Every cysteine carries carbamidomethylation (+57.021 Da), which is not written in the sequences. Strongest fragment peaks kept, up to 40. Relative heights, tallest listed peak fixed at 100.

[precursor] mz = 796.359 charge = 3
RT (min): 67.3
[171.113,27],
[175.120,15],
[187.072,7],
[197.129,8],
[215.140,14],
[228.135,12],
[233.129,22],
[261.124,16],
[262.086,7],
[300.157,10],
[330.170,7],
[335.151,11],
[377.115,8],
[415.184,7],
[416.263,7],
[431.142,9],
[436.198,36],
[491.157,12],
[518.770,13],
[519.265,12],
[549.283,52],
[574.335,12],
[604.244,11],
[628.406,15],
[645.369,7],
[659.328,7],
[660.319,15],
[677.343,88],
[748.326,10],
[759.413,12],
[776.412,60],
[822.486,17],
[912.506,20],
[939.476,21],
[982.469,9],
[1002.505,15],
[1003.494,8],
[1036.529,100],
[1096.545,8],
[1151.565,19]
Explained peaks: 175.120 -> y1 | 335.151 -> y2 | 436.198 -> y3 | 549.283 -> y4 | 677.343 -> y5 | 776.412 -> y6 | 939.476 -> y7 | 1036.529 -> y8 | 518.770 -> y8²⁺ | 1151.565 -> y9 | 171.113 -> b2 | 300.157 -> b3 | 415.184 -> b4 | 659.328 -> y5-H2O | 660.319 -> y5-NH3 | 330.170 -> y5-H2O²⁺ | 187.072 -> internal-DA | 197.129 -> internal-LT-H2O | 215.140 -> internal-LT | 228.135 -> internal-LN | 233.129 -> internal-PY-CO | 261.124 -> internal-PY | 262.086 -> internal-NM(ox) | 377.115 -> internal-NM(ox)D | 431.142 -> internal-EDAD | 491.157 -> internal-NNM(ox)D
Match: GLEDADFLNNM(ox)DPYVQLTCR [secure, 99%]
Molecular formula: C101H155N27O36S2 | Backbone bonds with an ion: 12 of 19 | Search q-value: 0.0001 | Neutral mass: 2386.055 Da

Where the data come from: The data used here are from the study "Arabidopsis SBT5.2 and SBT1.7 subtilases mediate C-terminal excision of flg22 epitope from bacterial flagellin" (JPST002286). Apoplastic fluid or o-chlorophenol-extracted culture medium proteins (or gel pieces) reduced with TCEP, alkylated, Lys-C/trypsin digested, C18 desalted; flagellin digests extracted without trypsin. Nano-LC C18, Q Exactive DDA, HCD top10. Sample conditions: organism: Arabidopsis thaliana; strain: Columbia; material: submerged culture medium; genotype: wild type; medium: B5 liquid medium with 1% sucrose; extract: Lys-C/trypsin digest. Proteolysis: trypsin. Acquisition: HCD on Q Exactive.